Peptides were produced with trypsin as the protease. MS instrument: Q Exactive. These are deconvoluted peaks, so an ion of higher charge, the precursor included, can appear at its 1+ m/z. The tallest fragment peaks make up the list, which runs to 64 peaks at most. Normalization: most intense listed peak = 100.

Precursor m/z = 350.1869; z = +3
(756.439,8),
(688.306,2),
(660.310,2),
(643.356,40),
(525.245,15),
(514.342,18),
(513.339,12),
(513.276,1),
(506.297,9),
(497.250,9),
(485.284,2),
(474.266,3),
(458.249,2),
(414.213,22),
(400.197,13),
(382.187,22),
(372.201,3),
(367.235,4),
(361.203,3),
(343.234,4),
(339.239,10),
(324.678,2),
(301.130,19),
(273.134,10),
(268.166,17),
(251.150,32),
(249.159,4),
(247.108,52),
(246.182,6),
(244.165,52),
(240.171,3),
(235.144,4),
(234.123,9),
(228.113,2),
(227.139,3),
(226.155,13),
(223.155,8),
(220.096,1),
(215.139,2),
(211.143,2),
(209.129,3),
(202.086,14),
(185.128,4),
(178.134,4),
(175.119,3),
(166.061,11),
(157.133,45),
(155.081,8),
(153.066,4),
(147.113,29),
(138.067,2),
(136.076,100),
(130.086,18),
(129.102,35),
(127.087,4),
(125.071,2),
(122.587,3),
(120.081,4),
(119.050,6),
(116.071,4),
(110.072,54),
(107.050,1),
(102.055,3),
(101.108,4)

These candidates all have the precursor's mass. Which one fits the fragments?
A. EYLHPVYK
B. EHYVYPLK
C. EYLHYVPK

Best fit: C
Matching the b and y ions to the spectrum gives 4 for A, 1 for B and 7 for C.

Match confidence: confident, 99%
Marked peaks: 101.11 Imm-K, 102.06 a1, 110.07 Imm-H, 122.59 y2 2+, 129.10 y1-H2O, 130.09 y1-NH3, 136.08 Imm-Y, 147.11 y1, 223.16 LH-CO internal, 226.16 y2-H2O, 227.14 y2-NH3, 244.17 y2, 251.15 LH internal, 273.13 HY-CO internal, 301.13 HY internal, 343.23 y3, 400.20 HYV internal, 414.21 YLH internal, 497.25 HYVP internal, 506.30 y4, 525.25 b4-H2O, 643.36 y5, 688.31 b5-H2O, 756.44 y6